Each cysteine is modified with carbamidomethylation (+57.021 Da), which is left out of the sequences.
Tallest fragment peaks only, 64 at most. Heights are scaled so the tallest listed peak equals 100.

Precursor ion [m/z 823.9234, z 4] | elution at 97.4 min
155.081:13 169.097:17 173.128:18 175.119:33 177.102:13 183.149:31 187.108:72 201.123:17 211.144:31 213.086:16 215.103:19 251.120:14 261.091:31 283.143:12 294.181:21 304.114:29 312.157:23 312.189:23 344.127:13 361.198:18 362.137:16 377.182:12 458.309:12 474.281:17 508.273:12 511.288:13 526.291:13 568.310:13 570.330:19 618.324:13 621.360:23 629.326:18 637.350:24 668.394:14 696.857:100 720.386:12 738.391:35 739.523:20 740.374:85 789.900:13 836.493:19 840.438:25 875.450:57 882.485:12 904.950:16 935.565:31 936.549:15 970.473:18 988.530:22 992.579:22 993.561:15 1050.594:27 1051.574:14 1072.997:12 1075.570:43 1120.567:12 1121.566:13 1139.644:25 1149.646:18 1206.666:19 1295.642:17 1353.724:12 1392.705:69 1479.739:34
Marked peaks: y1+ +R 175.119, y2+ +W 361.198, y3+ +L 474.281, y4+ +Y 637.350, y5+ +T 738.391, y6+ +H 875.450, y7+ +I 988.530, y8+ +S 1075.570, y10+ +GY 1295.642, y11+ +P 1392.705, y11++ 696.857, y12+ +S 1479.739, y12++ 740.374, y13++ +V 789.900, y14++ +T 840.438, y15++ +E 904.950, y16++ +M 970.473, b2+ +DV 215.103, b3+ +P 312.157, b5+ +LT 526.291, b8+ +IKD 882.485, b10+ +PA 1050.594, b11+ +V 1149.646, b12+ +G 1206.666, b13+ +F 1353.724, y5-H2O+ 720.386, b5-H2O+ 508.273, b6-H2O+ 621.360, a2+ 187.108, internal PG 155.081, internal PA 169.097, internal TV-CO 173.128, internal PL-CO 183.149, internal TV 201.123, internal PL 211.144, internal DP 213.086, internal ME 261.091, internal PLT-H2O 294.181, internal PLT 312.189, internal MET-H2O 344.127, internal MET 362.137, internal PLTIKD 668.394
Candidate: DVPLTIKDPAVGFMETVSPGYSIHTYLWR
How sure: very high
Chemical formula: C153H230N36O43S; Mass error: +0.2 ppm; Bonds covered: 22 of 28; Taxon: Bos taurus; Neutral mass: 3291.664 Da; Stretches of unproven order: D1-V2, L4-T5, I6-D8, P9-A10, G20-Y21

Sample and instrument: The sample derives from Bos taurus. The sample: material: anterior pituitary; time: 21 weeks of age. Digestion: trypsin. MS instrument: Q Exactive HF | fragmentation: HCD.